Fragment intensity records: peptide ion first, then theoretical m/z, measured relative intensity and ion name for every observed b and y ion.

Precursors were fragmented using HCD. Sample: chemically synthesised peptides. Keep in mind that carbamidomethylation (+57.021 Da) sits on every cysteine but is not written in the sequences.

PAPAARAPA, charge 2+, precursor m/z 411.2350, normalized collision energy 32
169.10	280 "b(2)"
187.11	40 "y(2)"
282.67	20 "b(6)(2+)"
327.19	829 "y(7)(2+)"
362.71	20 "y(8)(2+)"
414.25	20 "y(4)"
485.28	240 "y(5)"
556.32	490 "y(6)"
635.36	10 "b(7)"
653.37	999 "y(7)"
724.41	170 "y(8)"

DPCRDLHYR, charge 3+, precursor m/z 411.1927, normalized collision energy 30
175.12	272 "y(1)"
238.12	832 "y(3)(2+)"
265.11	166 "b(4)(2+)"
294.67	575 "y(4)(2+)"
322.63	45 "b(5)(2+)"
338.18	711 "y(2)"
430.23	121 "y(6)(2+)"
475.24	500 "y(3)"
510.25	999 "y(7)(2+)"
529.22	560 "b(4)"
558.77	227 "y(8)(2+)"
588.33	121 "y(4)"
644.25	182 "b(5)"
703.35	76 "y(5)"
757.33	45 "b(6)"

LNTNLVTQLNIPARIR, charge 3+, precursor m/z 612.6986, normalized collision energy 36
175.12	200 "y(1)"
228.13	360 "b(2)"
288.20	30 "y(2)"
306.70	40 "y(5)(2+)"
329.18	210 "b(3)"
363.24	20 "y(6)(2+)"
420.26	30 "y(7)(2+)"
443.22	50 "b(4)"
476.81	90 "y(8)(2+)"
540.84	160 "y(9)(2+)"
556.31	60 "b(5)"
591.36	999 "y(10)(2+)"
612.39	250 "y(5)"
640.89	959 "y(11)(2+)"
697.44	500 "y(12)(2+)"
725.48	40 "y(6)"
754.46	450 "y(13)(2+)"
804.98	679 "y(14)(2+)"
839.52	100 "y(7)"
862.00	270 "y(15)(2+)"
952.61	70 "y(8)"
1080.66	40 "y(9)"
1181.71	90 "y(10)"
1280.78	20 "y(11)"

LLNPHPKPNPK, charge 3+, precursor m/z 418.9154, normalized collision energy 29
147.11	20 "y(1)"
227.18	150 "b(2)"
228.13	80 "y(4)(2+)"
244.17	120 "y(2)"
340.71	90 "y(6)(2+)"
341.22	50 "b(3)"
409.24	999 "y(7)(2+)"
455.26	180 "y(4)"
457.76	480 "y(8)(2+)"
514.79	380 "y(9)(2+)"
571.33	559 "y(10)(2+)"
583.36	50 "y(5)"
680.41	699 "y(6)"
817.47	70 "y(7)"
914.52	60 "y(8)"

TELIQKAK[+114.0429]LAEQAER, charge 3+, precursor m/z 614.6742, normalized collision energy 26
175.12	40 "y(1)"
231.10	579 "b(2)"
344.18	290 "b(3)"
375.20	40 "y(3)"
457.27	50 "b(4)"
503.26	70 "y(4)"
513.80	40 "b(8)(2+)"
529.78	20 "y(8)(2+)"
565.30	50 "y(9)(2+)"
570.34	40 "b(9)(2+)"
605.86	30 "b(10)(2+)"
629.35	200 "y(10)(2+)"
632.30	170 "y(5)"
693.38	350 "y(11)(2+)"
703.34	220 "y(6)"
749.92	539 "y(12)(2+)"
784.46	20 "b(7)"
806.46	999 "y(13)(2+)"
816.42	170 "y(7)"
870.98	40 "y(14)(2+)"
1026.59	20 "b(8)"
1058.56	30 "y(8)"
1129.60	30 "y(9)"

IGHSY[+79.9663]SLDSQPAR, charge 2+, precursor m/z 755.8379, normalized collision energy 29
175.12	50 "y(1)"
308.17	290 "b(3)"
343.21	180 "y(3)"
395.20	80 "b(4)"
471.27	30 "y(4)"
558.30	290 "y(5)"
638.23	50 "b(5)"
670.79	999 "y(11)(2+)"
673.33	100 "y(6)"
699.30	460 "y(12)(2+)"
725.27	20 "b(6)"
786.41	40 "y(7)"
838.35	40 "b(7)"
873.44	120 "y(8)"
953.38	170 "b(8)"
1116.47	160 "y(9)"
1168.47	80 "b(10)"
1203.50	460 "y(10)"

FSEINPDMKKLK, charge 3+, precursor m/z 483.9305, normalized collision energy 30
147.11	60 "y(1)"
235.11	80 "b(2)"
260.20	30 "y(2)"
364.15	40 "b(3)"
388.29	30 "y(3)"
430.26	10 "y(7)(2+)"
477.23	60 "b(4)"
487.28	999 "y(8)(2+)"
543.82	160 "y(9)(2+)"
608.34	60 "y(10)(2+)"
651.86	220 "y(11)(2+)"
859.51	20 "y(7)"
973.55	480 "y(8)"
1086.63	20 "y(9)"

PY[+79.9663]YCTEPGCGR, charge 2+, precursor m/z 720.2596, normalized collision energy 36
175.12	180 "y(1)"
232.14	30 "y(2)"
341.09	859 "b(2)"
449.19	30 "y(4)"
504.15	210 "b(3)"
546.25	999 "y(5)"
664.18	20 "b(4)"
675.29	130 "y(6)"
776.34	250 "y(7)"
936.37	360 "y(8)"
1099.43	519 "y(9)"
1342.46	150 "y(10)"

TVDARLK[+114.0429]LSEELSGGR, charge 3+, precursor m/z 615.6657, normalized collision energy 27
175.12	10 "y(1)"
201.12	170 "b(2)"
289.16	30 "y(3)"
316.15	30 "b(3)"
376.19	120 "y(4)"
449.76	30 "b(7)(2+)"
489.28	90 "y(5)"
506.30	20 "b(8)(2+)"
543.29	20 "b(5)"
549.82	20 "b(9)(2+)"
595.31	10 "y(10)(2+)"
614.34	30 "b(10)(2+)"
618.32	100 "y(6)"
656.37	20 "b(6)"
678.86	40 "b(11)(2+)"
729.90	20 "y(12)(2+)"
735.40	20 "b(12)(2+)"
747.36	80 "y(7)"
765.42	100 "y(13)(2+)"
822.94	999 "y(14)(2+)"
834.40	140 "y(8)"
872.47	50 "y(15)(2+)"
898.51	70 "b(7)"
947.48	70 "y(9)"
1011.59	30 "b(8)"

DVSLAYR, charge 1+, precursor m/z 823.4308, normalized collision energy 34
175.12	639 "y(1)"
215.10	200 "b(2)"
302.13	500 "b(3)"
338.18	120 "y(2)"
409.22	100 "y(3)"
415.22	190 "b(4)"
486.26	230 "b(5)"
522.30	60 "y(4)"
609.34	80 "y(5)"
649.32	20 "b(6)"
708.40	999 "y(6)"

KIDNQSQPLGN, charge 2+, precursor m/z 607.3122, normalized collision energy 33
133.06	330 "y(1)"
190.08	370 "y(2)"
303.17	90 "y(3)"
357.21	70 "b(3)"
400.22	969 "y(4)"
456.23	90 "b(8)(2+)"
599.31	170 "b(5)"
686.35	100 "b(6)"
814.41	999 "b(7)"
1024.54	200 "b(9)"

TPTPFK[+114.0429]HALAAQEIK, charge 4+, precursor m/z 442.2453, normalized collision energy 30
147.11	989 "y(1)"
199.11	999 "b(2)"
259.15	90 "y(4)(2+)"
260.20	839 "y(2)"
300.16	190 "b(3)"
389.24	410 "y(3)"
397.21	90 "b(4)"
489.61	210 "y(12)(3+)"
490.78	180 "y(9)(2+)"
497.76	110 "b(8)(2+)"
517.30	549 "y(4)"
523.29	100 "y(13)(3+)"
554.30	240 "b(9)(2+)"
588.34	490 "y(5)"
589.82	260 "b(10)(2+)"
611.85	130 "y(10)(2+)"
625.34	200 "b(11)(2+)"
659.37	500 "y(6)"
685.38	160 "y(11)(2+)"
733.91	569 "y(12)(2+)"
772.46	190 "y(7)"
843.49	180 "y(8)"
980.55	160 "y(9)"